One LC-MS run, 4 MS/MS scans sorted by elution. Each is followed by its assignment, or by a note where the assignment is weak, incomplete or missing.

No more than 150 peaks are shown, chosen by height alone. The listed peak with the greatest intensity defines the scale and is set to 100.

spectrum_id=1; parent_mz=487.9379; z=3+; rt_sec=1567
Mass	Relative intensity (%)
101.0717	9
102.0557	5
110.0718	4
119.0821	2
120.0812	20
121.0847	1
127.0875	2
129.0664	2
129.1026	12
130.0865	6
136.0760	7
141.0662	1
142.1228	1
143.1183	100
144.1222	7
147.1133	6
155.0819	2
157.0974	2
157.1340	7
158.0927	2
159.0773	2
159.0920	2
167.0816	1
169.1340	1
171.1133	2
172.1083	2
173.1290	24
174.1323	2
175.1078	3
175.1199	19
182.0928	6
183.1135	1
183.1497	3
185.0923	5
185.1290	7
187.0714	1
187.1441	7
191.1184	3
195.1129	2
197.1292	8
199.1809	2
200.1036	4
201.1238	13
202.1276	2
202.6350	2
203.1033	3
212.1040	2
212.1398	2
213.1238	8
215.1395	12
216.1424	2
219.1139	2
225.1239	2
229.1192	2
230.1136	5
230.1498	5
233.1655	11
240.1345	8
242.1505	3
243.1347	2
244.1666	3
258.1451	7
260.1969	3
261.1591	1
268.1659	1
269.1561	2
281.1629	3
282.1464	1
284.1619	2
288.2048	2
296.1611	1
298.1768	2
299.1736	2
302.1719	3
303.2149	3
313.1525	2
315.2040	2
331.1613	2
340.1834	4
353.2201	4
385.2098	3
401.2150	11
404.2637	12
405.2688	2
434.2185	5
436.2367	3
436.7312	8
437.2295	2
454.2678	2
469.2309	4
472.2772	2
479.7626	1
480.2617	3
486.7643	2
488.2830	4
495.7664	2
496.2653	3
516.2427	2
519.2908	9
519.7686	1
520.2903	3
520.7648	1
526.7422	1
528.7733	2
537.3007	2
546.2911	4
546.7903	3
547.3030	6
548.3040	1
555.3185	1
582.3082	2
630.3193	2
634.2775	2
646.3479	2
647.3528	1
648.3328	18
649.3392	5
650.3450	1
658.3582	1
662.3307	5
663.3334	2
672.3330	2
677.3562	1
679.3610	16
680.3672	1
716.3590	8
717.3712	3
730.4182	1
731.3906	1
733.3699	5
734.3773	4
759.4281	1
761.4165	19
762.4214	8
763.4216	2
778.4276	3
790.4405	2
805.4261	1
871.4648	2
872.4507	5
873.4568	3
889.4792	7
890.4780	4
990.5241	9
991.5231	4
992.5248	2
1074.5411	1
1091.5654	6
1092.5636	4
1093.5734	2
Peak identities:
  175.1199 y1 +R
  303.2149 y2 +K
  404.2637 y3 +T
  202.6350 y3++
  519.2908 y4 +D
  648.3328 y5 +E
  761.4165 y6 +L
  889.4792 y7 +Q
  990.5241 y8 +T
  495.7664 y8++
  1091.5654 y9 +T
  546.2911 y9++
  646.3479 y11++ +SL
  171.1133 b1 +(cam)-I
  258.1451 b2 +S
  472.2772 b4 +LT
  158.0927 y1-NH3
  630.3193 y5-H2O
  871.4648 y7-H2O
  872.4507 y7-NH3
  436.2367 y7-H2O++
  436.7312 y7-NH3++
  1074.5411 y9-NH3
  240.1345 b2-H2O
  353.2201 b3-H2O
  454.2678 b4-H2O
  555.3185 b5-H2O
  143.1183 a1
  230.1498 a2
  173.1290 SL-CO internal
  175.1078 TT-CO internal
  183.1135 SL-H2O internal
  185.0923 TT-H2O internal
  187.1441 LT-CO internal
  197.1292 LT-H2O internal
  201.1238 SL internal
  203.1033 TT internal
  212.1040 TQ-H2O internal
  215.1395 LT internal
  225.1239 LE-H2O internal
  230.1136 TQ internal
  242.1505 QL internal
  243.1347 LE internal
  284.1619 SLT-H2O internal
  302.1719 SLT internal
  313.1525 TTQ-H2O internal
  331.1613 TTQ internal
  101.0717 imm Q
  102.0557 imm E
  144.1222 a1 isotope
  174.1323 SL-CO internal isotope
  202.1276 SL internal isotope
  216.1424 LT internal isotope
  405.2688 y3 isotope
  437.2295 y7-NH3++ isotope
  520.2903 y4 isotope
  546.7903 y9++ isotope
  649.3392 y5 isotope
  650.3450 y5 2nd isotope
  762.4214 y6 isotope
  763.4216 y6 2nd isotope
  873.4568 y7-NH3 isotope
  890.4780 y7 isotope
  991.5231 y8 isotope
  992.5248 y8 2nd isotope
  1092.5636 y9 isotope
  1093.5734 y9 2nd isotope
Peptide matches:
#1 (cam)-ISLTTQLEDTKR (0.85)
#2 other (0.15)
Error: +5.7 ppm
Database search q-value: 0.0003
Observed mass: 1460.792 Da

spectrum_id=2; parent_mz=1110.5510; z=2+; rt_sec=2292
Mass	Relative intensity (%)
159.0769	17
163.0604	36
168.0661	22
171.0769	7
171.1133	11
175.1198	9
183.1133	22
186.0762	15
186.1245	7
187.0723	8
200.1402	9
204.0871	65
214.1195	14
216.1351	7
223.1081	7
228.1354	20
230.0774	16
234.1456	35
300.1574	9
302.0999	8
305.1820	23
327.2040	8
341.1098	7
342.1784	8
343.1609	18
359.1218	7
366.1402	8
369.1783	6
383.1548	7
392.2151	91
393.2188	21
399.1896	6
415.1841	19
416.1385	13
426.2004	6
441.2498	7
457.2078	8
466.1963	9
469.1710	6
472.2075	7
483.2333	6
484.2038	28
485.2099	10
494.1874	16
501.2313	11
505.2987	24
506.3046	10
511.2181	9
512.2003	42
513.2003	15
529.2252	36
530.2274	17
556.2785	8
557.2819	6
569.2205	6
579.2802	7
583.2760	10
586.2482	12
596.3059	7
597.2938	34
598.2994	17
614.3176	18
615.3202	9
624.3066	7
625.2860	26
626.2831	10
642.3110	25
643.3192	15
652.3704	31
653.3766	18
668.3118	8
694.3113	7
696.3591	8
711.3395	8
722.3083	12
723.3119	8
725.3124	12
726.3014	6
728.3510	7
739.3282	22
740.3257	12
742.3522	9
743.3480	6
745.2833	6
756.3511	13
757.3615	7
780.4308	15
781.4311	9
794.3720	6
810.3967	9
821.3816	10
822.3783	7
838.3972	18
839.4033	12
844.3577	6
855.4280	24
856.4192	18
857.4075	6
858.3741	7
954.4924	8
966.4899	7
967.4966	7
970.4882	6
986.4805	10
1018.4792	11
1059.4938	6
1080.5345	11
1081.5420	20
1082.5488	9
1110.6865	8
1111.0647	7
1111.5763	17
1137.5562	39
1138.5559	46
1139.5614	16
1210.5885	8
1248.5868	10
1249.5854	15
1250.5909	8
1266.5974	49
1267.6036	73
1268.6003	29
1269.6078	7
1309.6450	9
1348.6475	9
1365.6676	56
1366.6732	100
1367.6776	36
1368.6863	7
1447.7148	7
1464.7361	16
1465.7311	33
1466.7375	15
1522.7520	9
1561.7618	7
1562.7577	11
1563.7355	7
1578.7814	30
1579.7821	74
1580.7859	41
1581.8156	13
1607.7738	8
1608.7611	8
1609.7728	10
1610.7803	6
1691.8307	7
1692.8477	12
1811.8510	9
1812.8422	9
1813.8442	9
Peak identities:
  234.1456 y2 +SK
  305.1820 y3 +A
  392.2151 y4 +S
  505.2987 y5 +I
  652.3704 y6 +F
  780.4308 y7 +Q
  966.4899 y8 +E(cam)
  1080.5345 y9 +N
  1137.5562 y10 +G
  1266.5974 y11 +E
  1365.6676 y12 +V
  1464.7361 y13 +V
  1578.7814 y14 +N
  171.1133 b2 +LG
  300.1574 b3 +E
  415.1841 b4 +D
  529.2252 b5 +N
  642.3110 b6 +I
  756.3511 b7 +N
  855.4280 b8 +V
  954.4924 b9 +V
  216.1351 y2-H2O
  1248.5868 y11-H2O
  1348.6475 y12-NH3
  1447.7148 y13-NH3
  1561.7618 y14-NH3
  511.2181 b5-H2O
  512.2003 b5-NH3
  624.3066 b6-H2O
  625.2860 b6-NH3
  739.3282 b7-NH3
  838.3972 b8-NH3
  1811.8510 b16-NH3
  501.2313 a5
  614.3176 a6
  159.0769 SA internal
  186.1245 NV-CO internal
  187.0723 GE internal
  200.1402 NI-CO internal
  214.1195 NV internal
  228.1354 NI internal
  230.0774 DN internal
  302.0999 GED internal
  327.2040 INV internal
  341.1098 EDN-H2O internal
  342.1784 NIN internal
  343.1609 DNI internal
  359.1218 EDN internal
  441.2498 NINV internal
  457.2078 DNIN internal
  472.2075 EDNI internal
  393.2188 y4 isotope
  506.3046 y5 isotope
  513.2003 b5-NH3 isotope
  530.2274 b5 isotope
  615.3202 a6 isotope
  643.3192 b6 isotope
  653.3766 y6 isotope
  740.3257 b7-NH3 isotope
  757.3615 b7 isotope
  781.4311 y7 isotope
  839.4033 b8-NH3 isotope
  967.4966 y8 isotope
  1138.5559 y10 isotope
  1139.5614 y10 2nd isotope
  1249.5854 y11-H2O isotope
  1250.5909 y11-H2O 2nd isotope
  1267.6036 y11 isotope
  1268.6003 y11 2nd isotope
  1269.6078 y11 3rd isotope
  1562.7577 y14-NH3 isotope
  1812.8422 b16-NH3 isotope
  1813.8442 b16-NH3 2nd isotope
Peptide matches:
#1 LGEDNINVVEGNE(cam)QFISASK (0.90)
Error: +7.6 ppm
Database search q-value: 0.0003
Protein match: Serine protease 1 (PRSS1, P00760)
Observed mass: 2219.087 Da

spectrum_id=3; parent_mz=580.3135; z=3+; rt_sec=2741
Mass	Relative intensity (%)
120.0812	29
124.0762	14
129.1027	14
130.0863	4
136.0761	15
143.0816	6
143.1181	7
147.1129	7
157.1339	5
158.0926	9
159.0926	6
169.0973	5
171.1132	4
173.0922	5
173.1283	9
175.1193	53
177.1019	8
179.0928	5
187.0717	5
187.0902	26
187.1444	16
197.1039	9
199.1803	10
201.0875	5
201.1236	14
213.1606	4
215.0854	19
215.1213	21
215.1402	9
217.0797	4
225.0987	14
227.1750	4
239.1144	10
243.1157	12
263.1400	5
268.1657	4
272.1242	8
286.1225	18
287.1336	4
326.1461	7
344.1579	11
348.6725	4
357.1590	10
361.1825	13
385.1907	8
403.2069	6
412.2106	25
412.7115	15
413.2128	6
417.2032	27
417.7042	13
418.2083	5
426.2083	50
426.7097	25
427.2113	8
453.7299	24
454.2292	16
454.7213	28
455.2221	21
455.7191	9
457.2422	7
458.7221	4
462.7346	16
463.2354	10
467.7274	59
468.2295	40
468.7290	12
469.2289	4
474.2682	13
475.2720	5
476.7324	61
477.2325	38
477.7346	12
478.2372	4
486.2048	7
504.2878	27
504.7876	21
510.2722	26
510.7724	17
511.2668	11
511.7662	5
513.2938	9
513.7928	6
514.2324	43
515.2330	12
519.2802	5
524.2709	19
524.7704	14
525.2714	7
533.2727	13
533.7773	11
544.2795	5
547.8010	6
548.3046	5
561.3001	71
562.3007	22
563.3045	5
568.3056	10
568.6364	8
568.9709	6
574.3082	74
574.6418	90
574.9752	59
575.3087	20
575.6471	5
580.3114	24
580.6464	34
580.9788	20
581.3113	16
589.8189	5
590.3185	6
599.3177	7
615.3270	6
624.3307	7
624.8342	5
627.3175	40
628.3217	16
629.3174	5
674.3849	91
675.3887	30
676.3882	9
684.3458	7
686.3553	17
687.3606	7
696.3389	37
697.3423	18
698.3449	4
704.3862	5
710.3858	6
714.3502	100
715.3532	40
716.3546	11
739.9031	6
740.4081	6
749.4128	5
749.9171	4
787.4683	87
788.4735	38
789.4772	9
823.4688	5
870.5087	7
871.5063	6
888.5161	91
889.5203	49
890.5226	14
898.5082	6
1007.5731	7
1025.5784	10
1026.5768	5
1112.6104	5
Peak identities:
  175.1193 y1 +R
  361.1825 y3 +GE
  474.2682 y4 +L
  561.3001 y5 +S
  674.3849 y6 +L
  787.4683 y7 +L
  888.5161 y8 +T
  1025.5784 y9 +H
  513.2938 y9++
  1112.6104 y10 +S
  704.3862 y13++ +AE(-h2o)L
  739.9031 y14++ +A
  514.2324 b5
  627.3175 b6 +L
  714.3502 b7 +S
  426.2083 b8++ +H
  476.7324 b9++ +T
  533.2727 b10++ +L
  589.8189 b11++ +L
  158.0926 y1-NH3
  287.1336 y2-NH3
  344.1579 y3-NH3
  457.2422 y4-NH3
  870.5087 y8-H2O
  1007.5731 y9-H2O
  504.2878 y9-H2O++
  547.8010 y10-H2O++
  243.1157 b2-H2O
  268.1657 b3-CH4SO
  385.1907 b4-H2O
  696.3389 b7-H2O
  417.2032 b8-H2O++
  467.7274 b9-H2O++
  524.2709 b10-H2O++
  624.3307 b12-H2O++
  686.3553 a7
  574.3082 prec-H2O+++
  580.3114 prec+++
  143.0816 AA internal
  143.1181 LG-CO internal
  171.1132 LG internal
  173.1283 LS-CO internal
  187.0717 GE internal
  187.1444 TL-CO internal
  197.1039 SH-CO internal
  199.1803 LL-CO internal
  201.1236 LS internal
  215.1402 TL internal
  225.0987 SH internal
  227.1750 LL internal
  239.1144 HT internal
  326.1461 SHT internal
  417.7042 b8-H2O++ isotope
  418.2083 b8-H2O++ 2nd isotope
  426.7097 b8++ isotope
  427.2113 b8++ 2nd isotope
  468.2295 b9-H2O++ isotope
  468.7290 b9-H2O++ 2nd isotope
  469.2289 b9-H2O++ 3rd isotope
  475.2720 y4 isotope
  477.2325 b9++ isotope
  477.7346 b9++ 2nd isotope
  478.2372 b9++ 3rd isotope
  504.7876 y9-H2O++ isotope
  513.7928 y9++ isotope
  515.2330 b5 isotope
  524.7704 b10-H2O++ isotope
  525.2714 b10-H2O++ 2nd isotope
  533.7773 b10++ isotope
  548.3046 y10-H2O++ isotope
  562.3007 y5 isotope
  563.3045 y5 2nd isotope
  574.6418 prec-H2O+++ isotope
  574.9752 prec-H2O+++ 2nd isotope
  575.3087 prec-H2O+++ 3rd isotope
  580.6464 prec+++ isotope
  580.9788 prec+++ 2nd isotope
  581.3113 prec+++ 3rd isotope
  590.3185 b11++ isotope
  624.8342 b12-H2O++ isotope
  628.3217 b6 isotope
  675.3887 y6 isotope
  676.3882 y6 2nd isotope
  687.3606 a7 isotope
  697.3423 b7-H2O isotope
  698.3449 b7-H2O 2nd isotope
  715.3532 b7 isotope
  716.3546 b7 2nd isotope
  740.4081 y14++ isotope
  788.4735 y7 isotope
  789.4772 y7 2nd isotope
  871.5063 y8-H2O isotope
  889.5203 y8 isotope
  890.5226 y8 2nd isotope
  1026.5768 y9 isotope
Peptide matches:
#1 M(ox)LAAE(-h2o)LSHTLLSLGER (0.70)
#2 M(ox)LAAELS(-h2o)HTLLSLGER (0.20)
#3 other (0.10)
These differ only in where the modification sits.
Protein match: Myosin light chain alkali (A0A9E7YV02)
Observed mass: 1737.919 Da

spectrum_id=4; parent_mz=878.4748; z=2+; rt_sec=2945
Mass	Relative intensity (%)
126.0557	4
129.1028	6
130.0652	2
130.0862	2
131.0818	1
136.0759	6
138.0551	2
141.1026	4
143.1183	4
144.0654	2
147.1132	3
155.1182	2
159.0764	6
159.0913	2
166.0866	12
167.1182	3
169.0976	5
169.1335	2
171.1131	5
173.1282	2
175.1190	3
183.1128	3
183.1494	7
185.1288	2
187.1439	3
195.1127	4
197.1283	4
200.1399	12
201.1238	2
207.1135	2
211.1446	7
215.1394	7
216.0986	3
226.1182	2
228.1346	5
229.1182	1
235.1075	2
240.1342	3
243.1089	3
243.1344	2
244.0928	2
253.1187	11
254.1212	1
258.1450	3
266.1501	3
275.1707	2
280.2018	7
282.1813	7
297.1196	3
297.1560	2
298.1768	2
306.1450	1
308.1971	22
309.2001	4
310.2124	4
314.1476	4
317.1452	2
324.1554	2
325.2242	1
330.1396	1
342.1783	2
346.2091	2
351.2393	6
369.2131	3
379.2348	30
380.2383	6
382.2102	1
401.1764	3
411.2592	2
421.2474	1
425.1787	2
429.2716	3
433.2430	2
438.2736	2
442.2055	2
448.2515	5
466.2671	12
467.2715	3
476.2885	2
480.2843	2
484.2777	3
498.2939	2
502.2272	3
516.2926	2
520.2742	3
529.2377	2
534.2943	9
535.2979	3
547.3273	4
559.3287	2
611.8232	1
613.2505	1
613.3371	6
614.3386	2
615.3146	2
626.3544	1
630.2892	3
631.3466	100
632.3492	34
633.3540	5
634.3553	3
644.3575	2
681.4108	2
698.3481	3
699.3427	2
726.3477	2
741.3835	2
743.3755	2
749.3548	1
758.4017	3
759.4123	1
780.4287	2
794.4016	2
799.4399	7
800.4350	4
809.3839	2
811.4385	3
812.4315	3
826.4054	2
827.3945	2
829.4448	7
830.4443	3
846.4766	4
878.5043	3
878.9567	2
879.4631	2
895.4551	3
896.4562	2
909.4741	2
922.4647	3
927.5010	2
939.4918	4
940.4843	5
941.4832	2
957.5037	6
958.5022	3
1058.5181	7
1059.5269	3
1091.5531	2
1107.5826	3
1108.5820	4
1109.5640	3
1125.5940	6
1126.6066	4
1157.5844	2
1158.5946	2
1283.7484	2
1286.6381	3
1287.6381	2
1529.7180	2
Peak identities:
  166.0866 y1 +F
  253.1187 y2 +S
  324.1554 y3 +A
  534.2943 y5 +PL
  631.3466 y6 +P
  799.4399 y8 +PA
  927.5010 y9 +Q
  215.1394 b2 +LT
  429.2716 b4 +LT
  644.3575 b6 +SQ
  758.4017 b7 +N
  829.4448 b8 +A
  957.5037 b9 +Q
  1125.5940 b11 +PA
  235.1075 y2-H2O
  306.1450 y3-H2O
  613.3371 y6-H2O
  909.4741 y9-H2O
  197.1283 b2-H2O
  310.2124 b3-H2O
  411.2592 b4-H2O
  498.2939 b5-H2O
  626.3544 b6-H2O
  741.3835 b7-NH3
  811.4385 b8-H2O
  939.4918 b9-H2O
  940.4843 b9-NH3
  1107.5826 b11-H2O
  187.1439 a2
  131.0818 AS-CO internal
  141.1026 PA-CO internal
  159.0764 AS internal
  167.1182 PP-CO internal
  169.0976 PA internal
  183.1494 PL-CO internal
  185.1288 LA internal
  195.1127 PP internal
  211.1446 PL internal
  216.0986 SQ internal
  226.1182 QP internal
  243.1089 QN internal
  266.1501 PAP internal
  282.1813 PLA internal
  297.1560 AQP internal
  308.1971 PPL internal
  314.1476 QNA internal
  317.1452 TSQ internal
  330.1396 SQN internal
  369.2131 PLAS internal
  379.2348 APPL internal
  401.1764 SQNA internal
  442.2055 QNAQ internal
  466.2671 PPLAS internal
  476.2885 PAPPL internal
  547.3273 PAPPLA internal
  254.1212 y2 isotope
  309.2001 PPL internal isotope
  380.2383 APPL internal isotope
  467.2715 PPLAS internal isotope
  535.2979 y5 isotope
  614.3386 y6-H2O isotope
  632.3492 y6 isotope
  633.3540 y6 2nd isotope
  634.3553 y6 3rd isotope
  830.4443 b8 isotope
  941.4832 b9-NH3 isotope
  958.5022 b9 isotope
  1126.6066 b11 isotope
Peptide matches:
#1 LTLTSQNAQPAPPLASF (0.99)
Error: +8.4 ppm
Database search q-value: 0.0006
Protein match: Apolipophorins (Q9U943)
Observed mass: 1754.935 Da

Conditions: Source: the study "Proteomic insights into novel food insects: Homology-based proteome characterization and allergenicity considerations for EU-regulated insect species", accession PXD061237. Six edible insect species were profiled by nanoflow LC-MS/MS to build homology-based protein databases and detect allergens. The design compares species rather than treatments. Conditions of this sample: material: dried whole insect powder. Enzyme: trypsin. Spectra were acquired on Q Exactive HF.